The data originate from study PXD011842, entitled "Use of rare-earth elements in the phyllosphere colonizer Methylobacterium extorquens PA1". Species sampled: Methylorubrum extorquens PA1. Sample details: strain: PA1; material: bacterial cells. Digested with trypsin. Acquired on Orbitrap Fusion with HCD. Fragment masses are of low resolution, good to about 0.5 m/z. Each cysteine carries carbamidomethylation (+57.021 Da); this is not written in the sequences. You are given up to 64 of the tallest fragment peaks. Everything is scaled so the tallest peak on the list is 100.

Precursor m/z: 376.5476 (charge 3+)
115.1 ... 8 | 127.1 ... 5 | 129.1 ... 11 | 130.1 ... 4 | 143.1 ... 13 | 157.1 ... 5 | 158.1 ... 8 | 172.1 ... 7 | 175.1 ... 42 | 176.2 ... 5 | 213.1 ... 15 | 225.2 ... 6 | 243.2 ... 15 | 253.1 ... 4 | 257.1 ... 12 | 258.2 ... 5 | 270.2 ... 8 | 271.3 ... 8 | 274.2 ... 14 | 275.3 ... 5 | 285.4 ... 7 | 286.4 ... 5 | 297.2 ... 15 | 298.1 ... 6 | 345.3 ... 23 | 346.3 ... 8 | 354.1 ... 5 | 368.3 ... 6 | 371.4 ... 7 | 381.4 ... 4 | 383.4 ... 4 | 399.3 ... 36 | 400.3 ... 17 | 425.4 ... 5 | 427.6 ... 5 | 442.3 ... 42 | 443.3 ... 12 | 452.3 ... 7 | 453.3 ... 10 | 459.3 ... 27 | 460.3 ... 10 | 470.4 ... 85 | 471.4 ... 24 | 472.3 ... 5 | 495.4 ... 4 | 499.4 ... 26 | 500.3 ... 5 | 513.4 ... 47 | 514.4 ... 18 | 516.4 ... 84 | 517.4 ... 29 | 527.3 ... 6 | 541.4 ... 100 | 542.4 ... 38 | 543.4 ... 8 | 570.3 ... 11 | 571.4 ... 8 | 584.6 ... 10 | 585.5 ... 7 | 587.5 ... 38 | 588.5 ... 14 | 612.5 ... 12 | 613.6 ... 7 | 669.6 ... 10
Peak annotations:
b5: 541.4
b4: 470.4
y5: 516.4
y1: 175.1
y4-NH3 or a4: 442.3
y6: 587.5
b5 isotope: 542.4
b3: 399.3
y5 isotope: 517.4
y4: 459.3
y5-NH3: 499.4
b4 isotope: 471.4
y3: 345.3
y6 isotope: 588.5
y2: 274.2
b6: 612.5
y6-NH3: 570.3
a1: 129.1
b4-NH3: 453.3
y4 isotope: 460.3
b7: 669.6
b5++: 271.3
b4-H2O: 452.3
a3: 371.4
y5-NH3 isotope: 500.3
b3-H2O: 381.4
Matches:
* RLEAAAGNAVR: 0.99
Modified residues: none | Calculated monoisotopic mass: 1126.6207 Da | Bond coverage: 8 of 10 | Precursor neutral mass: 1126.621 Da